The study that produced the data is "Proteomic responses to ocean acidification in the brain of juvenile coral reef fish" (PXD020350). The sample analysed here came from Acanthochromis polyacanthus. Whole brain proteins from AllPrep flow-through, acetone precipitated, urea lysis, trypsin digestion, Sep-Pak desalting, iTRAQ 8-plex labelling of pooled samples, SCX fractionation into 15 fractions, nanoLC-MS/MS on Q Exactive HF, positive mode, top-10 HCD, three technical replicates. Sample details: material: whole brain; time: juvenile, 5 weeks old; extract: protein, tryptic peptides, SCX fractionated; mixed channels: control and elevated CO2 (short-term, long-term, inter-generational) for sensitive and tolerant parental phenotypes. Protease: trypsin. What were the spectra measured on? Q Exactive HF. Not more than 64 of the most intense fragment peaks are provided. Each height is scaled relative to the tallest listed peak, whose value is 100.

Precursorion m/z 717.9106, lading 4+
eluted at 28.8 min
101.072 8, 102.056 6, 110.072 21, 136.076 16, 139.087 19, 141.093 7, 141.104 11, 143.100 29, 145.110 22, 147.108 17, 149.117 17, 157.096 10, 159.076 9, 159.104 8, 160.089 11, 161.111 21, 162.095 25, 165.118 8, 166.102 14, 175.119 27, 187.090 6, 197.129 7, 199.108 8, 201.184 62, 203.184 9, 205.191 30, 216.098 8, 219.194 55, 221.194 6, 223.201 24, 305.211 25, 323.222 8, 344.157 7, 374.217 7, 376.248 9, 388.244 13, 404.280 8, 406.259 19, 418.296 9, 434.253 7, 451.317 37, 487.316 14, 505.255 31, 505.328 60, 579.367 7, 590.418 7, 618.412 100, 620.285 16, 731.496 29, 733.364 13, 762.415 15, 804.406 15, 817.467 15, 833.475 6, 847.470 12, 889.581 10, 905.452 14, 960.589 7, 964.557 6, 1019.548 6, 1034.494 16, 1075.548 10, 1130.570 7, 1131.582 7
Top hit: [+304.2054]-TVLITGANTGIGK[+304.2054]ETALDMAQR (0.90)
Chemical formula: C109[13C]14H214N34[15N]2O39S | Calculated monoisotopic mass: 2867.6000 Da | Precursor error: +4.6 ppm | Backbone bonds with an ion: 16 of 21 | Precursor neutral mass: 2867.613 Da | Residues whose order the peaks leave open: T5-G6, N8-T9, G10-I11, G12-K13, A20-Q21
Fragment ions:
mz,ion
618.412,b(3)
505.328,b(2)
505.255,y(4)
731.496,b(4)
175.119,y(1)
305.211,whole tag
406.259,b(1)
620.285,y(5)
1034.494,y(9)
804.406,y(7)
762.415,y(11)++
905.452,y(8)
487.316,b(2)-H2O
733.364,y(6)
847.470,y(13)++
889.581,b(6)
101.072,Q immonium
960.589,b(7)
590.418,a(3)
344.157,internal-TGAN
374.217,y(3)
102.056,E immonium